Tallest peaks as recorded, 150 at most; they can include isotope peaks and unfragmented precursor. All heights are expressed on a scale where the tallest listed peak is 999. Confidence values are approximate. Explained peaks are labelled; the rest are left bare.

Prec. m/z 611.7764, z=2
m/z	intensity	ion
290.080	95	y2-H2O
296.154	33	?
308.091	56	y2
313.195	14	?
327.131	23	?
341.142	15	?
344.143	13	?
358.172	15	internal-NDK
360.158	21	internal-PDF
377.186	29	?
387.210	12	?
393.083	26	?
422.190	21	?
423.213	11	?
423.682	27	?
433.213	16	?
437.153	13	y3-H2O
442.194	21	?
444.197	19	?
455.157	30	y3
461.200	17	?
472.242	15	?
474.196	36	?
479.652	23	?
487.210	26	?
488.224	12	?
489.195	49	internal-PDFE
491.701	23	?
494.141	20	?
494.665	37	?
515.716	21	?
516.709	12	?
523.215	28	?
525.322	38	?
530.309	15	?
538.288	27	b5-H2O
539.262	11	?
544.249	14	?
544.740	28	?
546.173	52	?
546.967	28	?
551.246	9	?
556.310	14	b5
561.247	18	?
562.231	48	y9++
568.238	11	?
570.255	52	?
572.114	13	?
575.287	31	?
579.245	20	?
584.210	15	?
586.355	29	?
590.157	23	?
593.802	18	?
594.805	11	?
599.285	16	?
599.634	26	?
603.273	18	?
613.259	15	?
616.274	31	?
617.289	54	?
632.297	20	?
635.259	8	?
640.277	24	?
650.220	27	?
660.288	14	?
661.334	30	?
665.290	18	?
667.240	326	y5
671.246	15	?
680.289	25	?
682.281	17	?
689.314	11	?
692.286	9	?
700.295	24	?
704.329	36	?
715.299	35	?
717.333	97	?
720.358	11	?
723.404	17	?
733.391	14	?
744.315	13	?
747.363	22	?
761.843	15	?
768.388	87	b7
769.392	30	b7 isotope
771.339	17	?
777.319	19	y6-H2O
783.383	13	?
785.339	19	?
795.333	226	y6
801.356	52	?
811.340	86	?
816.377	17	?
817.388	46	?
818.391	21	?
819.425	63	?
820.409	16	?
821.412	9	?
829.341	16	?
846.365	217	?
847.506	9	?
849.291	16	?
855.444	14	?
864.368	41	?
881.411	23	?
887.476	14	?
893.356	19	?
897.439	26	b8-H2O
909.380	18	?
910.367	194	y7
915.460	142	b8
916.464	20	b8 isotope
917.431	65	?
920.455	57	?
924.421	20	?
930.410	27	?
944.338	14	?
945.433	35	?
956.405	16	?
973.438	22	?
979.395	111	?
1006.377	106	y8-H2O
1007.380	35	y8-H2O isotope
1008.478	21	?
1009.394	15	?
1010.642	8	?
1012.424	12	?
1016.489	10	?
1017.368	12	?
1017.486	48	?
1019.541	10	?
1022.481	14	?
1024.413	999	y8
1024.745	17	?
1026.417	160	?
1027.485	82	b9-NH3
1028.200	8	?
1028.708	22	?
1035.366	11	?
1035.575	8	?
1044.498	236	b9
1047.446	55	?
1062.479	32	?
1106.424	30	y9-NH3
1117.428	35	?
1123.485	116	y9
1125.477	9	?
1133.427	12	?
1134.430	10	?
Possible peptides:
1. VVNDKPDFEC[Carbamidomethyl] (confidence 99%)
PTMs: carbamidomethylation on C10
Chemical formula: C52H79N13O19S
Calculated mass: 1221.5336 Da
Precursor mass error: +3.8 ppm
Explained intensity: 48%
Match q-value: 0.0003
Observed mass: 1221.538 Da
Specificity: one end was not made by the enzyme

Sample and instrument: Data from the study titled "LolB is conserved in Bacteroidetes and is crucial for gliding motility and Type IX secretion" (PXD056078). Taxonomy: Flavobacterium johnsoniae. Enzyme used for proteolysis: trypsin. Acquisition instrument: timsTOF Pro.